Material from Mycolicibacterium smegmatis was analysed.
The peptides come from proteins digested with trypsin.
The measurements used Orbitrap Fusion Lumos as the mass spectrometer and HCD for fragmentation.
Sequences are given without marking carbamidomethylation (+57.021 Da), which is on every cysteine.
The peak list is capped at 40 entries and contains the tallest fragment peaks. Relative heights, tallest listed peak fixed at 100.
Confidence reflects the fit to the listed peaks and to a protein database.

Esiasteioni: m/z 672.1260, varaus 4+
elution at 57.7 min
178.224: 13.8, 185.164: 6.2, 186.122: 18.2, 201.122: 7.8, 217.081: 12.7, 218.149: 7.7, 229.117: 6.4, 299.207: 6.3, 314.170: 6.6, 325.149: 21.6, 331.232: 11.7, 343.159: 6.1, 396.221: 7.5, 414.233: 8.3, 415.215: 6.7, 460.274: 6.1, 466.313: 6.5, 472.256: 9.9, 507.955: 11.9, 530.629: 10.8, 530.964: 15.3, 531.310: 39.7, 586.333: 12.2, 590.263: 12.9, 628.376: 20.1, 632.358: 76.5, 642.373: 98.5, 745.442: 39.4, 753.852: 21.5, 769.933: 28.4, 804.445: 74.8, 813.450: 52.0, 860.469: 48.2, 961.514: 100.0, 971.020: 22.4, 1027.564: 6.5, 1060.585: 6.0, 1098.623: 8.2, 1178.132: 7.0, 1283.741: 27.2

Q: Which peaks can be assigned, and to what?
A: 218.149 [y2 +AK]; 331.232 [y3 +L]; 460.274 [y4 +E]; 531.310 [y5 +A]; 632.358 [y6 +T]; 745.442 [y7 +L]; 860.469 [y8 +D]; 961.514 [y9 +T]; 1060.585 [y10 +V]; 186.122 [b2 +GK]; 299.207 [b3 +L]; 414.233 [b4 +D]; 1283.741 [b12]; 642.373 [b12 2+]; 769.933 [b15 2+ +PTG]; 813.450 [b16 2+ +S]; 971.020 [b19 2+ +VTD]; 1027.564 [b20 2+ +L]; 1178.132 [b23 2+ +TAE]; 201.122 [y2-NH3]; 472.256 [y9-H2O 2+]; 396.221 [b4-H2O]; 804.445 [b16-H2O 2+]; 217.081 [internal TD]; 229.117 [internal LD]; 314.170 [internal AEL]; 343.159 [internal PTGS]; 415.215 [internal LTAE]; 466.313 [internal LRVP]

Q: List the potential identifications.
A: GKLDGYALRVPIPTGSVTDLTAELAK
Est. probability: 99%
Also possible: -

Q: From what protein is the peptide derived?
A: Glyceraldehyde-3-phosphate dehydrogenase (gapA, A0QWW2), residues 232 to 257.

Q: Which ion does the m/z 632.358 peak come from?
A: m/z 632.358 corresponds to y6, i.e. the last 6 residues (TAELAK), charge 1+.